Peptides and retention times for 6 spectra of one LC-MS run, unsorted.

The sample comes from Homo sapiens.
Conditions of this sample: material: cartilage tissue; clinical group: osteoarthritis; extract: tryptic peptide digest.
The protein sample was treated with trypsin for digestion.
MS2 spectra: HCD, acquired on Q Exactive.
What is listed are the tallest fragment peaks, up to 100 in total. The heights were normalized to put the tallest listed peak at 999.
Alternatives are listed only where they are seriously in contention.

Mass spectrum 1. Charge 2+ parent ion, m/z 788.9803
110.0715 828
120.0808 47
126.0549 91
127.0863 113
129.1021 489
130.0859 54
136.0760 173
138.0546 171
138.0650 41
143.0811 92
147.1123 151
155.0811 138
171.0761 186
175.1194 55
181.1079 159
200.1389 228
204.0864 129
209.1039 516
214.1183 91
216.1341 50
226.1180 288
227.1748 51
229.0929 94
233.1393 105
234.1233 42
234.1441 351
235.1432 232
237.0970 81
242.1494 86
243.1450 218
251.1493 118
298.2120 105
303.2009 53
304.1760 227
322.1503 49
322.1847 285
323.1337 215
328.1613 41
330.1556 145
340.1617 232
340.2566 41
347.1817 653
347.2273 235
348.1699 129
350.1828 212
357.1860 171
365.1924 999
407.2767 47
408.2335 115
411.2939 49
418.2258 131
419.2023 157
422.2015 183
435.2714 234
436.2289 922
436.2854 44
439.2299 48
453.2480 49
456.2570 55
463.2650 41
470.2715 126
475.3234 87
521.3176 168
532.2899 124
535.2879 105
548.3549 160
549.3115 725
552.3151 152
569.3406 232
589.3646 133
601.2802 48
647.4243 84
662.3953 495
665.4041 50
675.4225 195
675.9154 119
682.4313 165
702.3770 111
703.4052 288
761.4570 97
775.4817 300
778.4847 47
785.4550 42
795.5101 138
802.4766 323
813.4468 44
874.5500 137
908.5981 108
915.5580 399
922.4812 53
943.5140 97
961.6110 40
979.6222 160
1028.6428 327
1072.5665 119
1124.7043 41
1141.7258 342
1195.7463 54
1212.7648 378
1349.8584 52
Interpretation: NLHALILVNNKISK
Est. probability: 0.99
Could also be: none
Fragment matches:
Imm-H	110.0715
y1-18	129.1021
y1-17	130.0859
y1	147.1123
HA-28 internal	181.1079
a2	200.1389
HA internal	209.1039
VN internal	214.1183
y2-18	216.1341
LI internal	227.1748
NN internal	229.0929
y2	234.1441
NK internal	243.1450
LH internal	251.1493
ALI internal	298.2120
LHA internal	322.1847
VNN internal	328.1613
LIL internal	340.2566
b3-18	347.1817
y3	347.2273
NNK internal	357.1860
b3	365.1924
a4	408.2335
ALIL internal	411.2939
b4-17	419.2023
LHAL internal	435.2714
b4	436.2289
VNNK internal	456.2570
NNKI internal	470.2715
y4	475.3234
a5	521.3176
b5-17	532.2899
b5	549.3115
y5	589.3646
b6	662.3953
y6	703.4052
b7	775.4817
y7-17	785.4550
y7	802.4766
b8	874.5500
y8	915.5580
y9	1028.6428
y10-17	1124.7043
y10	1141.7258
y11-17	1195.7463
y11	1212.7648
Eluted at 65.0 min

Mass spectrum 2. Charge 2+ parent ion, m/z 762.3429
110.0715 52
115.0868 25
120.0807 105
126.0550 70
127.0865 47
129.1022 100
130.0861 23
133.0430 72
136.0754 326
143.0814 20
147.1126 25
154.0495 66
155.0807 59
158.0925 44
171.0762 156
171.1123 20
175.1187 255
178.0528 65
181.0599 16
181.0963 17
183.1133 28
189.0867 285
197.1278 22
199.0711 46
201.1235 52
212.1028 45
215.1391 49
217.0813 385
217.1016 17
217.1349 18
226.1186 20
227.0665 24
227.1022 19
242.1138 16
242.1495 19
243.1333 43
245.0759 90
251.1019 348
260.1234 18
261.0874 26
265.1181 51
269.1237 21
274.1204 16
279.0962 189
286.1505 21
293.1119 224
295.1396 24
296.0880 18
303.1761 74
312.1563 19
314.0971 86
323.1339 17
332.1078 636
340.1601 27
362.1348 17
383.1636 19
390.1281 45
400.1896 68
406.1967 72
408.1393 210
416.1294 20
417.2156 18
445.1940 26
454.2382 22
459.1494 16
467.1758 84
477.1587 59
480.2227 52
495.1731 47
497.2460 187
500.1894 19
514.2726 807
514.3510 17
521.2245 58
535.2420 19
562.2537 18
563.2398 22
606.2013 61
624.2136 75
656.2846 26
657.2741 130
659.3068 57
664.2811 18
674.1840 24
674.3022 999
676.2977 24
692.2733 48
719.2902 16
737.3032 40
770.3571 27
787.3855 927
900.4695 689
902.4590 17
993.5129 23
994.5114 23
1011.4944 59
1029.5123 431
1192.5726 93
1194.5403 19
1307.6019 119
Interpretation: SEDYELLC(cam)PNGAR
Est. probability: 0.99
Could also be: none
Fragment matches:
Imm-C(cam)	133.0430
Imm-Y	136.0754
y1-17	158.0925
y1	175.1187
a2	189.0867
b2-18	199.0711
PN internal	212.1028
EL-28 internal	215.1391
b2	217.0813
ED-18 internal	227.0665
EL internal	243.1333
ED internal	245.0759
DY-28 internal	251.1019
YE-28 internal	265.1181
PNG internal	269.1237
LC(cam) internal	274.1204
DY internal	279.0962
y3-17	286.1505
YE internal	293.1119
y3	303.1761
b3-18	314.0971
b3	332.1078
PNGA internal	340.1601
EDY-18 internal	390.1281
y4-17	400.1896
YEL internal	406.1967
EDY internal	408.1393
y4	417.2156
a4	467.1758
b4-18	477.1587
b4	495.1731
y5-17	497.2460
y5	514.2726
DYEL internal	521.2245
b5-18	606.2013
b5	624.2136
y6-17	657.2741
y6	674.3022
b6-18	719.2902
b6	737.3032
y7-17	770.3571
y7	787.3855
y8	900.4695
y9-18	1011.4944
y9	1029.5123
y10	1192.5726
y11	1307.6019
Eluted at 83.1 min

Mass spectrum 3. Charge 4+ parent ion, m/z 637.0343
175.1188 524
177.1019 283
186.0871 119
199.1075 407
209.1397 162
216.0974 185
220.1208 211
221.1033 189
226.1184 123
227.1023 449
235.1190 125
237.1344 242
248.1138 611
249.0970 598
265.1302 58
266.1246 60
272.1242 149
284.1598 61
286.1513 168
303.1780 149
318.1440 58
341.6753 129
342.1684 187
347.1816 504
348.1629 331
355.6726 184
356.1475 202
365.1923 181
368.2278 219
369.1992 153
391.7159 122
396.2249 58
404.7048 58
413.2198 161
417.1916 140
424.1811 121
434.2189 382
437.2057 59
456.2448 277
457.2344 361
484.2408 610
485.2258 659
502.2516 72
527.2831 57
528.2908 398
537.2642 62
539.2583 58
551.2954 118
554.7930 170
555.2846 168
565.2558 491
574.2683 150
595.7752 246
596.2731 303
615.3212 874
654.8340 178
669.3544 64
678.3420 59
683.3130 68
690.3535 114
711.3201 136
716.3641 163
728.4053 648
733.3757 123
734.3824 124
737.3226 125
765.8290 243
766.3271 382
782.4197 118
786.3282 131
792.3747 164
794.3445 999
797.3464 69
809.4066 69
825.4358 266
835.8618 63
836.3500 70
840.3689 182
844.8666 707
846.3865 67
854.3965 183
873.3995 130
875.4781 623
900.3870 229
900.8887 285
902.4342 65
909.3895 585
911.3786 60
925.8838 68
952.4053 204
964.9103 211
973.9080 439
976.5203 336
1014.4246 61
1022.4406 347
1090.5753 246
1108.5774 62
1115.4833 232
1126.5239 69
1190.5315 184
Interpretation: QHVHPEETGGSDRYC(cam)NLMMQR
Est. probability: 0.99
Could also be: none
Fragment matches:
y1	175.1188
PE-28 internal	199.1075
HV-28 internal	209.1397
TGG internal	216.0974
PE internal	227.1023
HP internal	235.1190
HV internal	237.1344
b2-18	248.1138
b2-17	249.0970
b2	266.1246
y2-17	286.1513
y2	303.1780
b3-18	347.1816
b3-17	348.1629
b6-18^2	355.6726
PEE internal	356.1475
b3	365.1923
y3-17	417.1916
y3	434.2189
b4-18	484.2408
b4-17	485.2258
b4	502.2516
y4	565.2558
y5	678.3420
b6-17	711.3201
y11^2	737.3226
y12^2	765.8290
y12^2 iso1	766.3271
y6	792.3747
y13^2	794.3445
b14^2	797.3464
y14-18^2	835.8618
y14-17^2	836.3500
b7-17	840.3689
y14^2	844.8666
y15-18^2	900.3870
y15-17^2	900.8887
y15^2	909.3895
b16-17^2	925.8838
y7	952.4053
y16-18^2	964.9103
y16^2	973.9080
y17^2	1022.4406
y8	1115.4833
Eluted at 53.9 min

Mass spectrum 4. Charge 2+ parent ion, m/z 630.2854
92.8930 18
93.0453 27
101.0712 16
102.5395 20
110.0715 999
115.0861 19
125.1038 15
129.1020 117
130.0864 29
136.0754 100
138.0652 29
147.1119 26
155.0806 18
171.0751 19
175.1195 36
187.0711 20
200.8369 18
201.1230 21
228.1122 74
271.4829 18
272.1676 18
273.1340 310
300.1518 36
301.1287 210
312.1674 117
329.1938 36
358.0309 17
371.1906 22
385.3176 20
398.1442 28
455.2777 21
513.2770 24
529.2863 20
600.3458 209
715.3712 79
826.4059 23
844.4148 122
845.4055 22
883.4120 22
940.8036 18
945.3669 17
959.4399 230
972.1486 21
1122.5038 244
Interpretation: HYDEDSAIGPR
Est. probability: 0.99
Could also be: none
Fragment matches:
Imm-H	110.0715
Imm-Y	136.0754
GP internal	155.0806
y1	175.1195
y2	272.1676
a2	273.1340
b2	301.1287
y3-17	312.1674
y3	329.1938
b3-18	398.1442
y6	600.3458
y7	715.3712
y8-18	826.4059
y8	844.4148
y9	959.4399
y10	1122.5038
Eluted at 39.5 min

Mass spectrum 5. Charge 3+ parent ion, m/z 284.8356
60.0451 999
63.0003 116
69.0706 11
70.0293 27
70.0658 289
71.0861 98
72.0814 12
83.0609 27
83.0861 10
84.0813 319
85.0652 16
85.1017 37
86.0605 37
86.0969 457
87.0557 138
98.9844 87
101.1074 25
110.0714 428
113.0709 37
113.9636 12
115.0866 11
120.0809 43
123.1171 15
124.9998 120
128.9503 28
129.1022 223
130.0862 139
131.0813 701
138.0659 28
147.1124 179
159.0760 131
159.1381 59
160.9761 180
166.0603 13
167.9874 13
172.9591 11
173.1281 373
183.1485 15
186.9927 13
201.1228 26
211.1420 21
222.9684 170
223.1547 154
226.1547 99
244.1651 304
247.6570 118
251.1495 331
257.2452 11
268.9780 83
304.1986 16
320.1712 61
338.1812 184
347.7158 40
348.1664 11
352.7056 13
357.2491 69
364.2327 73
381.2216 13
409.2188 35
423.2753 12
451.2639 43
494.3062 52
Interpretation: SASLHLPK
Est. probability: 0.99
Could also be: none
Fragment matches:
a1	60.0451
Imm-P	70.0658
Imm-K-17	84.0813
Imm-L/I	86.0969
Imm-K	101.1074
Imm-H	110.0714
y1-18	129.1022
y1-17	130.0862
a2	131.0813
y1	147.1124
b2	159.0760
SL-28 internal	173.1281
LP-28 internal	183.1485
SL internal	201.1228
LP internal	211.1420
LH-28 internal	223.1547
y2-18	226.1547
y2	244.1651
y4^2	247.6570
LH internal	251.1495
y5^2	304.1986
SLH-18 internal	320.1712
SLH internal	338.1812
y6^2	347.7158
y3	357.2491
LHL internal	364.2327
ASLH internal	409.2188
SLHL internal	451.2639
y4	494.3062
Eluted at 39.1 min

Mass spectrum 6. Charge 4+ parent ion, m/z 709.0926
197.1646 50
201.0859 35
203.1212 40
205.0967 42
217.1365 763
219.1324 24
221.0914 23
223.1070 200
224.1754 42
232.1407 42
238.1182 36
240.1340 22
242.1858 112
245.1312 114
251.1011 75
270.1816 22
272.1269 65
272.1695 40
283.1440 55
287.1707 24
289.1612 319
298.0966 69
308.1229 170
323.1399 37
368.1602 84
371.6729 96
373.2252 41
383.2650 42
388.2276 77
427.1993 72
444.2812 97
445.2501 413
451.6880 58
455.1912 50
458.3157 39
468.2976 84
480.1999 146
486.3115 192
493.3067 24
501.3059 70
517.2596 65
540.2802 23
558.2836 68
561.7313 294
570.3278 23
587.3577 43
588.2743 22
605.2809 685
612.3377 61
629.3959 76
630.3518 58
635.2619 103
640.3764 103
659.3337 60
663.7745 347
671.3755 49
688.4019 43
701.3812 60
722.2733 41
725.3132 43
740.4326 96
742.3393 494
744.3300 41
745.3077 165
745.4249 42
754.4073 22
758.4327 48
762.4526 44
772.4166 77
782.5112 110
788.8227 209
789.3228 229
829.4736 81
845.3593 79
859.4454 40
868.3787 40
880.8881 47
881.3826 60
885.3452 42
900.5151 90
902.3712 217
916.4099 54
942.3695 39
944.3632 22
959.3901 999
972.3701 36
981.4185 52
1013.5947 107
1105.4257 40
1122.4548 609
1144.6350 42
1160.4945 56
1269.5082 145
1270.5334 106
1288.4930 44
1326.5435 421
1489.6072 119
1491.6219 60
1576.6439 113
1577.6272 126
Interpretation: MIKLTTGKEAALSYGFYGC(cam)HC(cam)GVGGR
Est. probability: 0.99
Could also be: none
Fragment matches:
EA internal	201.0859
GF internal	205.0967
a2	217.1365
YG internal	221.0914
SY-28 internal	223.1070
y2	232.1407
IK internal	242.1858
b2	245.1312
SY internal	251.1011
TGK internal	287.1707
y3	289.1612
C(cam)H internal	298.0966
SYG internal	308.1229
YGF internal	368.1602
y7^2	371.6729
b3	373.2252
y4	388.2276
KLTT internal	444.2812
y5	445.2501
y8^2	451.6880
SYGF internal	455.1912
a4	458.3157
b4-18	468.2976
y9^2	480.1999
b4	486.3115
y10^2	561.7313
b5-17	570.3278
b5	587.3577
y6	605.2809
y11^2	635.2619
y12^2	663.7745
b6-17	671.3755
b6	688.4019
y7-17	725.3132
y7	742.3393
y13^2	745.3077
b7	745.4249
b14^2	754.4073
y14^2	788.8227
y14^2 iso1	789.3228
y15^2	845.3593
y16^2	880.8881
y16^2 iso1	881.3826
y8-17	885.3452
y8	902.3712
y17^2	916.4099
y9-17	942.3695
y9	959.3901
y10-17	1105.4257
y10	1122.4548
b11	1144.6350
y12	1326.5435
y13	1489.6072
y14	1576.6439
Eluted at 82.3 min